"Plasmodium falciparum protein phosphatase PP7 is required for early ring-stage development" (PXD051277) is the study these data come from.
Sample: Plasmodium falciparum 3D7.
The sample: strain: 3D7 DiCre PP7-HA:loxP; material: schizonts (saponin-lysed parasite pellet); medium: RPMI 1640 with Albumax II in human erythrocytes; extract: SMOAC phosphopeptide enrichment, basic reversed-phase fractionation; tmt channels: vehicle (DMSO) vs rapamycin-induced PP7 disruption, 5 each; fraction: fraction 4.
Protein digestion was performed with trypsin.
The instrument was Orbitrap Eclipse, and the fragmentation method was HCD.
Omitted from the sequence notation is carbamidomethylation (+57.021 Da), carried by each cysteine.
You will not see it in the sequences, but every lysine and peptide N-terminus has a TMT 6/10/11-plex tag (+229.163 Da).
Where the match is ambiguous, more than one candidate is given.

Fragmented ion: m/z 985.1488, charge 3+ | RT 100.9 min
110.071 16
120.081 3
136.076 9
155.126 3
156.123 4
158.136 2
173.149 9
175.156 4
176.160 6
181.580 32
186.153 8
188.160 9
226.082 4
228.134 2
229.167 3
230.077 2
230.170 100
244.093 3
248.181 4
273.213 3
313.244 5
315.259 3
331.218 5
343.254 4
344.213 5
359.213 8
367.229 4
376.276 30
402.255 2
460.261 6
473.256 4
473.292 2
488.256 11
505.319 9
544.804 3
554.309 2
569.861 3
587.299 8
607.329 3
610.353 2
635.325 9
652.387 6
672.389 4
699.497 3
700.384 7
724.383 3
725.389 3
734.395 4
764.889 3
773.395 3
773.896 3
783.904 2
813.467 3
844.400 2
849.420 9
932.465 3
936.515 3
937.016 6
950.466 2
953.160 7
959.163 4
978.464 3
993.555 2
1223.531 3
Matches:
* EEFVDEEDS[Phospho]VKDQNVFEK: 99%
Calculated mass: 2952.4250 Da
Bond coverage: 10 of 17
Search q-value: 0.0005
Protein: Antigen 332, DBL-like protein (PF3D7_1149000, Q8IHN4)
Position in protein: 1510-1527
Organism: Plasmodium falciparum
Precursor neutral mass: 2952.425 Da
Residues whose order the peaks leave open: E7-D12, Q13-V15
Peaks accounted for: 120.081: imm F, 230.170: intact tag, 331.218: a(1), 359.213: b(1), 367.229: y(4)-H2O^2, 376.276: y(1), 460.261: a(2), 488.256: b(2), 505.319: y(2), 607.329: a(3), 635.325: b(3), 652.387: y(3), 734.395: b(4), 849.420: b(5), 950.466: a(6), 978.464: b(6), 993.555: y(6)